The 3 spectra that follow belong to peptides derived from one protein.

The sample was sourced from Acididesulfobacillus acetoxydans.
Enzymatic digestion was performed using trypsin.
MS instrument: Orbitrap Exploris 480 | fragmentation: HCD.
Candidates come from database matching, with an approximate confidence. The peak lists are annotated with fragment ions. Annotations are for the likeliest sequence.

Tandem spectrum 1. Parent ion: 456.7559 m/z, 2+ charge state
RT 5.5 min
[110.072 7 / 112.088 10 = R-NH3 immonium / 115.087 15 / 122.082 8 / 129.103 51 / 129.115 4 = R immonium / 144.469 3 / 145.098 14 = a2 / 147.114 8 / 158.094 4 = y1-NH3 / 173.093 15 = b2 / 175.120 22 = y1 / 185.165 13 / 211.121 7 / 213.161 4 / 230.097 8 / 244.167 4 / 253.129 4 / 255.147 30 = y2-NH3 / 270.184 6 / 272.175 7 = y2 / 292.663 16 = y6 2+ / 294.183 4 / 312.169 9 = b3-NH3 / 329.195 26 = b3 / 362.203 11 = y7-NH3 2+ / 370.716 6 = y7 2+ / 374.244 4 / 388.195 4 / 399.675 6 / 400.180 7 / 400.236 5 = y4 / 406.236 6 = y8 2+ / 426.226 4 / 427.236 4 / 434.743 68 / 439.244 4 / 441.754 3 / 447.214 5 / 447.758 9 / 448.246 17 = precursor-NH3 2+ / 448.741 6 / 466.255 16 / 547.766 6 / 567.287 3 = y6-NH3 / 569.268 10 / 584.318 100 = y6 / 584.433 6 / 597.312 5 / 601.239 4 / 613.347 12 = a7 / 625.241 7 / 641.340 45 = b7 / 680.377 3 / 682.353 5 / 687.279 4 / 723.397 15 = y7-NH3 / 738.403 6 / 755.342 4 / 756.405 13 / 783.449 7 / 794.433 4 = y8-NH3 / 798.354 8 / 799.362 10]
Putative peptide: TARPSGAPR [very strong, 99%]

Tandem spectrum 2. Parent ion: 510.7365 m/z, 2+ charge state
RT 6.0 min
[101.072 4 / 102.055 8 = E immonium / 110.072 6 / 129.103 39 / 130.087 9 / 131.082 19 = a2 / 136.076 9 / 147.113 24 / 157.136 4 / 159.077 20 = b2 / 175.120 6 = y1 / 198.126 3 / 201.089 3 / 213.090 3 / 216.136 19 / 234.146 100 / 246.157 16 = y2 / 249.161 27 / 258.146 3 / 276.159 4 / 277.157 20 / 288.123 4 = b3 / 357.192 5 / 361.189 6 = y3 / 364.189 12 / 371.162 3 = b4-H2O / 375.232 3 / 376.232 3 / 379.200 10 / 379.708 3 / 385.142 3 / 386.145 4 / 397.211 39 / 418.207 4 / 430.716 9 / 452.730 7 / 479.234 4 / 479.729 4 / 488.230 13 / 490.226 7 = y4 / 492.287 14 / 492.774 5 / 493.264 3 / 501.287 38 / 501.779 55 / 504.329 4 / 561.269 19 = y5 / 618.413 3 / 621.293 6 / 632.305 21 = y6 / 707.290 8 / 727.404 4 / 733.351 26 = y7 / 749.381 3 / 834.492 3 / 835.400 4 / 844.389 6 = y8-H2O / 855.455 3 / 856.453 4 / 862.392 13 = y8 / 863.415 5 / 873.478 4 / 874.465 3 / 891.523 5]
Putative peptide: SAETAAEDAR [very strong, 99%]

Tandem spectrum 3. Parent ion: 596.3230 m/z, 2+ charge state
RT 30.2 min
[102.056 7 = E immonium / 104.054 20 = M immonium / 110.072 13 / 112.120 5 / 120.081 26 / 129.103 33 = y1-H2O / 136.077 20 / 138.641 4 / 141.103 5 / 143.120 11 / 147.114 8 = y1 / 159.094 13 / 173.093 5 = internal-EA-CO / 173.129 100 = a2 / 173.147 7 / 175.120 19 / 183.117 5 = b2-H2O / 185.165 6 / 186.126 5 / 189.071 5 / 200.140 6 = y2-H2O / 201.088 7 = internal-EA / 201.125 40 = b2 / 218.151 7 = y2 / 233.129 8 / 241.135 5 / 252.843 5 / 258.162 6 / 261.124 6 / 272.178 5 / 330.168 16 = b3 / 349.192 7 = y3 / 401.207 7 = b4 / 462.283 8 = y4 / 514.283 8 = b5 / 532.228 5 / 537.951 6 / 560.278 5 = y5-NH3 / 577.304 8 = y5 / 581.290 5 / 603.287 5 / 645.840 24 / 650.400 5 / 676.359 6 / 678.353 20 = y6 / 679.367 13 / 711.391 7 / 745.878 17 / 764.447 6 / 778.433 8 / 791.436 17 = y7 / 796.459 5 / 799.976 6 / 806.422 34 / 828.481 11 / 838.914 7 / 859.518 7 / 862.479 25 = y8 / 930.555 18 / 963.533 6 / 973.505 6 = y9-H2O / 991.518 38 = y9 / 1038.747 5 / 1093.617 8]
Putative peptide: SIEALTDIMAK [very strong, 99%]

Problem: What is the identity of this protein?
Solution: Carbon monoxide dehydrogenase (DEACI_1305, A0A8S0WZ83).

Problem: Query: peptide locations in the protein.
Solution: TARPSGAPR (10-18), SAETAAEDAR (388-397), SIEALTDIMAK (429-439).

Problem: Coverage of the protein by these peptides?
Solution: The peptides cover 30 of the 672 residues, i.e. 4%.